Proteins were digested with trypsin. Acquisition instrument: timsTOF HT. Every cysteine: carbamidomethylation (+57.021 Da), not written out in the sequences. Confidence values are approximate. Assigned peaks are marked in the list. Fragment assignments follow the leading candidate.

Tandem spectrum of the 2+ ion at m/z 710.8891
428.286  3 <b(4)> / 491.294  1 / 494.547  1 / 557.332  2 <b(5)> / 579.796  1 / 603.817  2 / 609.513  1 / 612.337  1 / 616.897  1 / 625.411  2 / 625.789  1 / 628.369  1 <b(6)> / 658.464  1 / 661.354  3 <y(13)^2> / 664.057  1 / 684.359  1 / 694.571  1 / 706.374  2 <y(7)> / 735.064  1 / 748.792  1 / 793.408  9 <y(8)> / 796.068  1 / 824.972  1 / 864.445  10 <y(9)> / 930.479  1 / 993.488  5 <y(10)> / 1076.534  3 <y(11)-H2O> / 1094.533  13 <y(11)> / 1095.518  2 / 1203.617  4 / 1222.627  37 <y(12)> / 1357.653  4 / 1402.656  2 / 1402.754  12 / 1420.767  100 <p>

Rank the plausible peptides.
VVKTEASSQSGTVK
Chance of being right: 99%
Other contenders: none

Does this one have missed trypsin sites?
Yes, 1; the enzyme did not cut after K3.

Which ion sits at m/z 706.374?
The ion at m/z 706.374 is y(7), corresponding to the last 7 residues (SQSGTVK), charge 1+.

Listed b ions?
b4, b5 and b6.